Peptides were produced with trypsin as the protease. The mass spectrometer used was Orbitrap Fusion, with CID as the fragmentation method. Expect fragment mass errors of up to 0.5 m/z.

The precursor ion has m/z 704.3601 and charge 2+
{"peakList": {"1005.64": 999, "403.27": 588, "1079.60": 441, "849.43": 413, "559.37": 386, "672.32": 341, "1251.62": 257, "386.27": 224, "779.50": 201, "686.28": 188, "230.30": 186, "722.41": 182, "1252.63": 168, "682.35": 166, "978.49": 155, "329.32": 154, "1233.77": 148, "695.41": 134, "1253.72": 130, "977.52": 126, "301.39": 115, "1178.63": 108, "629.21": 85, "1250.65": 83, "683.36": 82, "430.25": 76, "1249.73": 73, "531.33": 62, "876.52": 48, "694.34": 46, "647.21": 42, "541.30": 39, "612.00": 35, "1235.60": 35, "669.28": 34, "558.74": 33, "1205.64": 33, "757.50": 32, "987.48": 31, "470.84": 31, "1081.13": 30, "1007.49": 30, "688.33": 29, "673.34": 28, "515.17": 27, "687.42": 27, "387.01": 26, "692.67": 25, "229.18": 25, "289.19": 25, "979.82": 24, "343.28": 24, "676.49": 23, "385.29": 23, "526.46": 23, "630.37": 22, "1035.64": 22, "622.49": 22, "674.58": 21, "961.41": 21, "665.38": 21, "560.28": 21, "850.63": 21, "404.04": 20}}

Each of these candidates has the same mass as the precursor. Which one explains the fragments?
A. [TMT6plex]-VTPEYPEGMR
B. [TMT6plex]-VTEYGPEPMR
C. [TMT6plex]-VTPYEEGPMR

B fits best. b and y ions matched: 5 for A, 15 for B and 7 for C.

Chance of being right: 99%
Interpreted peaks:
- 289.19: y2-NH3
- 301.39: a1
- 329.32: b1
- 385.29: y3-H2O
- 386.27: y3-NH3
- 403.27: y3
- 430.25: b2
- 541.30: b3-H2O
- 559.37: b3
- 560.28: b3+i
- 629.21: y5
- 630.37: y5+i
- 669.28: y6-NH3
- 686.28: y6
- 687.42: y6+i
- 695.41: prec-H2O²⁺
- 722.41: b4
- 779.50: b5
- 849.43: y7
- 876.52: b6
- 961.41: y8-NH3
- 977.52: a7
- 978.49: y8
- 987.48: b7-H2O
- 1005.64: b7
- 1079.60: y9
- 1205.64: a9
- 1233.77: b9